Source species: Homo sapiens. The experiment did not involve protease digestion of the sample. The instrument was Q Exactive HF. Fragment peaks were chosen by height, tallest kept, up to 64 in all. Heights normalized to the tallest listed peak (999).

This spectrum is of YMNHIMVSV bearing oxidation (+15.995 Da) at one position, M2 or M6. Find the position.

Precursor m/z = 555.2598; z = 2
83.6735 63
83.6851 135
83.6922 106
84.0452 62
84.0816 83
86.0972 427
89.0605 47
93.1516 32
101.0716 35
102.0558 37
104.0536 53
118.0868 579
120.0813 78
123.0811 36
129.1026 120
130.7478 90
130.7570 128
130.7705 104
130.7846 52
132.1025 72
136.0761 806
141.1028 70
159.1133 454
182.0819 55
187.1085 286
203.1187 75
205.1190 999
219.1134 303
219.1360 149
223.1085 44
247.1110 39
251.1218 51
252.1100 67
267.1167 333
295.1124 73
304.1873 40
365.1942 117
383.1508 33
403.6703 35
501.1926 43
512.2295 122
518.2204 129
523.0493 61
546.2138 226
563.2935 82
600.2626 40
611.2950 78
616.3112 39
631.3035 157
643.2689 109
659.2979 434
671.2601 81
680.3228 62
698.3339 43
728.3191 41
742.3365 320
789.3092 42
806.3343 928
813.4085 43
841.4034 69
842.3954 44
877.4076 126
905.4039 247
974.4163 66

Site = M6; peptide = YMNHIM(+15.99)VSV. Agreement with b2 at 295.1124, b4 at 546.2138 and b5 at 659.2979 is found for M6 but not for M2.

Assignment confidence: confident
Labelled peaks: {"118.0868": "y1", "205.1190": "y2", "304.1873": "y3", "295.1124": "b2", "546.2138": "b4", "659.2979": "b5", "806.3343": "b6", "403.6703": "b6(2+)", "905.4039": "b7", "187.1085": "y2-H2O", "742.3365": "b6-CH4SO", "789.3092": "b6-NH3", "841.4034": "b7-CH4SO", "974.4163": "b8-H2O", "267.1167": "a2", "518.2204": "a4", "631.3035": "a5", "877.4076": "a7", "247.1110": "internal M(+15.99)V", "252.1100": "internal NH", "365.1942": "internal NHI", "383.1508": "internal MNH", "512.2295": "internal NHIM(+15.99)", "86.0972": "Imm-L/I", "104.0536": "Imm-M", "136.0761": "Imm-Y"}